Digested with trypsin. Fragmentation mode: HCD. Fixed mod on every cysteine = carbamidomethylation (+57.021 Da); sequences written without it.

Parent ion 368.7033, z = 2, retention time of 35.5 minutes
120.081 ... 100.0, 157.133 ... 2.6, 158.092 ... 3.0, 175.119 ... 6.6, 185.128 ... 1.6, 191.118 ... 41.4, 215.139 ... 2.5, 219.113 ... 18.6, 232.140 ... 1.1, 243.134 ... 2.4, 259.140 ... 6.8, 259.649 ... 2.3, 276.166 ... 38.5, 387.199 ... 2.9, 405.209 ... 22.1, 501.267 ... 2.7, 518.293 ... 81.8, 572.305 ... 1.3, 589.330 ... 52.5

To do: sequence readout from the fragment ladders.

Precursor at m/z 368.7033 and 2+, hence neutral mass 735.392 Da.

Reading the y ions from the C-terminus, with water plus a proton (19.018) as the start:
y1 175.119: +156.101 = R
y2 276.166: +101.047 = T
y3 405.209: +129.043 = E
y4 518.293: +113.084 = L/I
y5 589.330: +71.037 = A
Subtracting the last y ion from MH+: 147.07 = F

FALETR is the matched peptide, and its calculated mass is 735.392 Da. The mass differences alone cannot distinguish L from I.

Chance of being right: 0.99
Assigned peaks: y1 175.119, y2 276.166, y3 405.209, y4 518.293, y4^2+ 259.649, y5 589.330, b2 219.113, y1-17 158.092, y2-17 259.140, y3-18 387.199, y4-17 501.267, y5-17 572.305, a2 191.118, int AL-28 157.133, int AL 185.128, int LE-28 215.139, int LE 243.134, immonium F 120.081